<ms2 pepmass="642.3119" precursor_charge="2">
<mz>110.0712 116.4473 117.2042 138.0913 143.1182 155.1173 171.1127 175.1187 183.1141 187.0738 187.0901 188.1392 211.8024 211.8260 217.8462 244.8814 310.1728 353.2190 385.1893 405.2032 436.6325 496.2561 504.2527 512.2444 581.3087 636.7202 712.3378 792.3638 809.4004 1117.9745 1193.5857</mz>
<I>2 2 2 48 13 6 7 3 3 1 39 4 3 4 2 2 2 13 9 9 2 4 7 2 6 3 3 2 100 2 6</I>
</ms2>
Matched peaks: 175.1187 = y(1) +R; 809.4004 = b(6); 405.2032 = b(6)^2+; 792.3638 = b(6)-17
Rank 1: KYQM(ox)NKEGNR [toss-up]
Neutral mass: 1282.609 Da

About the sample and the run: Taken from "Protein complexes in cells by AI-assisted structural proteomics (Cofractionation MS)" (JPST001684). In terms of species, the sample is from Bacillus subtilis subsp. subtilis str. 168. Experimental condition: strain: 168. Enzymatic digestion was performed using trypsin. Instrument used: Q Exactive.